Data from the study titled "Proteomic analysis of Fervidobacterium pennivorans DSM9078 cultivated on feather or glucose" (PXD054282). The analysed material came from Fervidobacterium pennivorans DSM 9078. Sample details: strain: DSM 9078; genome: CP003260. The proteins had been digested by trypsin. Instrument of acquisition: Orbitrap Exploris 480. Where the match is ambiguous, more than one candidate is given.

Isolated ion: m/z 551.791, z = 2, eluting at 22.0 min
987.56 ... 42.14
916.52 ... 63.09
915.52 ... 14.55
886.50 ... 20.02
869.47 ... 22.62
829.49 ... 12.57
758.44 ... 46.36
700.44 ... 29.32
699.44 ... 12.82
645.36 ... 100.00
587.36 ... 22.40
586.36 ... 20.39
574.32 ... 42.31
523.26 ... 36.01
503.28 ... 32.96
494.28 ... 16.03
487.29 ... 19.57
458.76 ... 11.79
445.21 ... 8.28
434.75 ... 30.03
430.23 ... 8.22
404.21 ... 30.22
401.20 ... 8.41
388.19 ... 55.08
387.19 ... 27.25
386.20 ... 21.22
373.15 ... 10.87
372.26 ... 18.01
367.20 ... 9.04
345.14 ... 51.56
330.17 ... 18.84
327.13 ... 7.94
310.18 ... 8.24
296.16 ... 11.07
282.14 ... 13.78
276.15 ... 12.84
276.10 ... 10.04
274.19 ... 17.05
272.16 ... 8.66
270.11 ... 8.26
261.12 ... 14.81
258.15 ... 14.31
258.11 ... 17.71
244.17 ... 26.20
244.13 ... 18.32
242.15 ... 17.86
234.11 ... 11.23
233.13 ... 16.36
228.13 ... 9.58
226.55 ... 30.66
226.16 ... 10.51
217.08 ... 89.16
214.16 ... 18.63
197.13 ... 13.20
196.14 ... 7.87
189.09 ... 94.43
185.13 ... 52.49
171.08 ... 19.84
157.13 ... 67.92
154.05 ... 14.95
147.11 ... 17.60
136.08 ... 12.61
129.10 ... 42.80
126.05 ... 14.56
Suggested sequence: SEQIAAVQEK
How sure: confident, 99%
Mods: none
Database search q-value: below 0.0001
Source protein: Uncharacterized protein (Ferpe_1916, H9UEM2)
Location: 156-165
Observed mass: 1101.567 Da
Cleavage: one end was not made by the enzyme
Order taken from the database: S1-E2
Identified fragments: 645.36 [y6+], 189.09 [a2+], 217.08 [b2+], 157.13 [IA-CO internal], 185.13 [IA internal], 345.14 [b3+], 758.44 [y7+], 129.10 [y1-H2O+], 574.32 [y5+], 503.28 [y4+], 404.21 [y3+], 434.75 [y8-H2O++], 387.19 [y3-NH3+], 869.47 [y8-NH3+], 386.20 [y3-H2O+], 886.50 [y8+], 214.16 [QI-CO internal], 242.15 [QI internal], 258.11 [EQ internal], 147.11 [y1+], 258.15 [y2-H2O+], 276.15 [y2+], 228.13 [VQ internal], 327.13 [b3-H2O+]